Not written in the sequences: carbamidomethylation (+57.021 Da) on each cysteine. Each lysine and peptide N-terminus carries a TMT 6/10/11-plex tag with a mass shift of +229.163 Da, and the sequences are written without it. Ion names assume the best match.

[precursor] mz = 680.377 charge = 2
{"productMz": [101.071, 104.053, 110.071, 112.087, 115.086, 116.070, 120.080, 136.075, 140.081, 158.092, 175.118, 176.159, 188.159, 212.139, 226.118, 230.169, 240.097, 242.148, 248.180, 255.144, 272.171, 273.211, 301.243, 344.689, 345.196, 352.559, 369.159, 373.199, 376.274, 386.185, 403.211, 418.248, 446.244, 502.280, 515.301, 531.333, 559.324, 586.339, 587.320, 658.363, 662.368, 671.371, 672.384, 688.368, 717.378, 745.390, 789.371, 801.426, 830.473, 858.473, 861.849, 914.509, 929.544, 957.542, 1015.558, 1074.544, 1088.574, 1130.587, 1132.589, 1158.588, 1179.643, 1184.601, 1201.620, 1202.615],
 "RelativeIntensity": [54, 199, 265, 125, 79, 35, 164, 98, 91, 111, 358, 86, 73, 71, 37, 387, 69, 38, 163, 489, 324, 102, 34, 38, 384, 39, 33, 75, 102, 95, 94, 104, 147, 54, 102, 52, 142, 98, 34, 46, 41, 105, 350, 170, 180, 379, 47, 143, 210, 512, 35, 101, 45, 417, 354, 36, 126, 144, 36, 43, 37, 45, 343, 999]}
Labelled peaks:
m/z 175.118: y1 +R
m/z 272.171: y2 +P
m/z 403.211: y3 +M
m/z 502.280: y4 +V
m/z 672.384: y6 +GI
m/z 801.426: y7 +E
m/z 914.509: y8 +I
m/z 1015.558: y9 +T
m/z 345.196: b1 +D
m/z 446.244: b2 +T
m/z 559.324: b3 +I
m/z 688.368: b4 +E
m/z 745.390: b5 +G
m/z 858.473: b6 +I
m/z 957.542: b7 +V
m/z 1088.574: b8 +M
m/z 158.092: y1-NH3
m/z 255.144: y2-NH3
m/z 386.185: y3-NH3
m/z 418.248: a2
m/z 531.333: a3
m/z 830.473: a6
m/z 929.544: a7
m/z 671.371: precursor-H2O++
m/z 104.053: immonium M
m/z 112.087: immonium R-NH3
m/z 230.169: whole tag
Proposed sequence: DTIEGIVMPR - confident, 99%
Modified residues: only the fixed ones; Chemical formula: C56[13C]4H103N14[15N]O18S; Share of listed intensity explained: 60%; Bonds covered: 9 of 9; Measured neutral mass: 1358.739 Da

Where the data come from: Sample organism: Nematostella vectensis. Sample conditions: material: decellularized mesoglea (extracellular matrix). The peptides result from digestion with trypsin. The data come from Q Exactive.